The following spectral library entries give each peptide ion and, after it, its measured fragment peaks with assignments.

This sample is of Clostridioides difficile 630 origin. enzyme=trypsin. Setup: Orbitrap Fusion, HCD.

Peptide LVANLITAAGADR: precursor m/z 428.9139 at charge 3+
{184.0735, 999}
{173.4353, 451}
{418.2056, 331} [y4]
{489.2421, 323} [y5]
{175.1189, 275} [y1]
{661.3275, 272} [y7]
{359.0271, 255}
{185.1646, 208} [a2]
{560.2792, 149} [y6]
{186.0866, 123} [internal-AN]
{398.2393, 116} [b4]
{285.1559, 103} [internal-VAN]
{213.1605, 95} [b2]
{511.3247, 94} [b5]
{299.1723, 85} [internal-ANL]
{273.1183, 79} [y2-NH3]
{145.0963, 60} [internal-TA-CO]
{173.0926, 58} [internal-TA]
{208.9525, 57}
{187.1441, 54}
{341.2224, 51}
{391.1890, 51}
{367.2306, 50}
{254.1517, 49}
{490.2534, 44}
{167.0555, 42}
{370.2450, 42} [a4]
{283.0349, 42}
{158.0923, 41} [y1-NH3]
{249.8204, 40}
{281.2220, 40}
{244.0942, 39} [internal-GAD]
{169.1333, 39}
{313.1481, 36}
{175.2549, 33}
{144.5486, 30}
{197.1275, 29}
{145.7400, 27}
P(correct): 0.99

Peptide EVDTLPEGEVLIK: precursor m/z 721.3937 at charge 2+
{884.5082, 999} [y8]
{149.4733, 756}
{149.4601, 710}
{173.4334, 561}
{201.1233, 430} [a2]
{625.3187, 395} [internal-PEGEVL]
{885.5234, 371}
{149.4842, 358}
{427.1818, 349} [b4-H2O]
{409.1698, 347}
{149.4493, 346}
{413.1639, 345} [internal-PEGE]
{183.1128, 252}
{326.1345, 247} [b3-H2O]
{512.2346, 244} [internal-PEGEV]
{211.1082, 198} [b2-H2O]
{597.3276, 166}
{445.1924, 166} [b4]
{199.0708, 164}
{217.0817, 163}
{738.4022, 155}
{472.3485, 126} [y4]
{658.4160, 123} [y6]
{149.5051, 117}
{189.0872, 116}
{229.1180, 112} [b2]
{149.4945, 110}
{173.4518, 110}
{284.1252, 105} [internal-PEG]
{1213.6606, 104} [y11]
{149.4286, 101}
{227.1033, 100}
{149.4388, 94}
{147.1128, 86} [y1]
{149.4184, 86}
{997.6042, 84}
{260.1983, 81} [y2]
{386.6562, 73}
{494.2630, 64}
{236.0637, 62}
{324.9094, 61}
P(correct): 0.99

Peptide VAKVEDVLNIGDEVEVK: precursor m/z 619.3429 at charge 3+
{775.3855, 999} [y7]
{187.1441, 983}
{171.1128, 897} [b2]
{1204.5463, 539}
{923.4513, 537}
{1089.5111, 533}
{919.4122, 519}
{741.4154, 480} [b7]
{1317.6373, 468}
{642.3480, 439} [b6]
{804.3793, 423}
{272.1606, 412}
{922.9547, 412}
{228.1333, 344}
{173.4317, 331}
{175.1189, 321}
{675.3370, 319}
{254.1501, 305}
{357.2147, 287} [y3-H2O]
{200.1394, 265}
{718.3598, 257} [y6]
{546.3019, 249}
{375.2238, 249} [y3]
{723.8700, 240}
{242.1499, 235}
{723.3677, 232}
{1044.0315, 223}
{159.0911, 215}
{979.9926, 210}
{240.1348, 209}
{197.1281, 206}
{1069.4913, 202}
{286.1397, 200} [internal-IGD]
{417.2575, 195}
{968.5380, 191} [b9]
{246.1812, 191} [y2]
{922.4270, 190}
{173.0918, 187}
{215.1388, 185}
{644.3975, 183}
{854.4973, 182} [b8]
{837.4373, 181}
{474.2929, 180} [y4]
{229.1182, 178}
{147.1124, 177} [y1]
{272.1249, 160}
{888.4697, 156} [y8]
{836.9296, 155}
{571.3043, 154}
{1445.7255, 154}
{545.3324, 154}
{530.2103, 153}
{173.4509, 151}
{641.3571, 146}
{779.3812, 144}
{157.1334, 140}
{398.2765, 131} [b4]
{778.8848, 130}
{756.3963, 130}
{603.3430, 125} [y5]
{1043.5280, 125}
{325.1869, 124}
{527.3169, 111} [b5]
{303.2130, 108}
{1032.4893, 104}
{239.1502, 104}
{276.1544, 103}
{393.6902, 99}
{985.4907, 99} [y9-NH3]
{343.1997, 99}
{270.1799, 96}
{262.1509, 96}
{755.4348, 96}
{914.9552, 93}
{201.1228, 93}
{187.1075, 92}
{155.0812, 92}
{889.4554, 92}
{902.3835, 92}
{1002.5009, 91} [y9]
{240.1719, 91}
{997.5277, 89}
{400.1823, 89} [internal-NIGD]
{871.5207, 88}
{169.1334, 88}
{855.4820, 87}
{485.2709, 87}
{401.1698, 87} [internal-GDEV]
{659.3221, 87}
{1574.7963, 86}
{339.2405, 86}
{624.3348, 86} [b6-H2O]
{468.2512, 85}
{183.1124, 85}
{821.3794, 84}
{838.4119, 83}
{787.3827, 83}
{700.3517, 82} [y6-H2O]
{869.4789, 79}
{545.2519, 77}
P(correct): 0.90

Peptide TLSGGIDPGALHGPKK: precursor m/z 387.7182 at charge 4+
{187.1441, 999} [a2]
{251.1504, 809}
{719.3894, 661}
{223.1550, 596}
{606.3044, 591}
{429.2824, 500} [y4]
{323.8479, 500}
{648.3094, 497}
{493.7476, 475}
{173.4300, 474}
{226.1189, 404} [internal-PGA]
{420.2377, 390} [internal-HGPK]
{155.0812, 367}
{398.2033, 346} [b5-H2O]
{173.4495, 339}
{166.0610, 339}
{175.1190, 314}
{147.1131, 308} [y1]
{807.4901, 306} [y8]
{452.7720, 298} [y9^2]
{226.1546, 255}
{303.1767, 253}
{285.1189, 230}
{566.3427, 227} [y5]
{450.2465, 226}
{364.2336, 222}
{234.1229, 211}
{565.2747, 206}
{404.2448, 190} [y8^2]
{199.1800, 189}
{436.2302, 187}
{215.1392, 172} [b2]
{283.1753, 158} [internal-GPK]
{202.0814, 155} [internal-SGG]
{372.2617, 154} [y3]
{661.3766, 151}
{478.2063, 146}
{292.1449, 144}
{210.6219, 138}
{832.4706, 136}
{750.4675, 131} [y7]
{591.2938, 131}
{658.2971, 130}
{311.2070, 130}
{416.2122, 127} [b5]
{485.2686, 127}
{145.0603, 126}
{158.0922, 123}
{476.2628, 123} [internal-PGALH]
{448.2685, 117}
{787.3699, 112}
{287.1704, 110}
{259.1435, 110}
{303.1299, 109}
{315.1700, 108}
{224.6367, 108}
{303.2128, 107}
{185.0920, 107}
{421.2275, 105}
{380.1898, 103}
{679.4164, 102} [y6]
{267.0115, 96}
{238.6358, 95}
{904.5413, 94} [y9]
{147.0644, 94}
{225.1644, 91}
{588.2900, 91}
{438.2458, 89}
{379.2099, 89} [internal-GALH]
{270.1461, 87}
{339.2051, 84} [internal-PGAL]
{301.1873, 84}
{511.2892, 80} [b6-H2O]
{268.0098, 79}
{360.1946, 78}
{355.0710, 77}
{411.2691, 76} [y4-H2O]
{649.3220, 75}
{232.1404, 72}
{201.1226, 72}
{480.2302, 70}
{1129.4281, 70}
{501.2965, 69}
{533.2872, 67} [internal-PGALHG]
{475.1224, 66}
{157.0614, 64}
{171.1129, 62}
{261.1579, 62}
{267.1099, 60}
{280.6065, 59}
{277.1279, 55}
{315.1255, 55}
{178.5474, 53}
{149.8762, 44}
{144.0323, 42}
P(correct): 0.99